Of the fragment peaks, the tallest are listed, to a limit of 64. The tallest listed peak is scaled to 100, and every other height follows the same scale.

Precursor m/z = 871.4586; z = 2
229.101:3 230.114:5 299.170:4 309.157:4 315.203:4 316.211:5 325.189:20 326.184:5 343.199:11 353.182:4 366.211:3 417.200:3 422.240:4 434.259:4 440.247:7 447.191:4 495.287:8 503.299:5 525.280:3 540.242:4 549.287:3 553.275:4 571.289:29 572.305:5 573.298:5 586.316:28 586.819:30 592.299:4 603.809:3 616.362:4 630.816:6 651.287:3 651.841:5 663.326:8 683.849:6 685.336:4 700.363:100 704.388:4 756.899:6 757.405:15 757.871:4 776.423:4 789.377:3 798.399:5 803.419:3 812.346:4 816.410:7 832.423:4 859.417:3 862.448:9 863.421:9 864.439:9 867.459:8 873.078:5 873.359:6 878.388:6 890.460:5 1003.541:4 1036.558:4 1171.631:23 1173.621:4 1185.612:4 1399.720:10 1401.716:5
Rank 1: AGTLPMPAININDSVTK
Match confidence: confident
Modified residues: none; Calculated mass: 1740.9080 Da; Mass error: -3.1 ppm; Cleavages seen: 10 of 16; Protein match: Adenosylhomocysteinase (ahcY, A0ABY0L747); Protein positions: 176-192; Precursor neutral mass: 1740.903 Da; Order not fixed by the main ion series: A1-T3, P7-A8, S14-K17
Peak annotations:
229.101 internal-PM
230.114 b3
299.170 internal-AIN
315.203 a4
325.189 b4-H2O
343.199 b4
422.240 b5-H2O
434.259 y4
440.247 b5
549.287 y5
553.275 b6-H2O
571.289 b6
586.316 y11^2
586.819 y11^2+i
651.841 y12^2
663.326 y6
700.363 y13^2
756.899 y14^2
776.423 y7
862.448 precursor-H2O^2
890.460 y8
1003.541 y9
1171.631 y11
1399.720 y13

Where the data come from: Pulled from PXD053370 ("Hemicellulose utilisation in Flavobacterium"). Sample from Flavobacterium sp. F52. Sample conditions: strain: DSM2064 (UW101); material: whole cells; medium: minimal A medium with xyloglucan. The digesting enzyme was trypsin. The spectra were recorded on Orbitrap Fusion.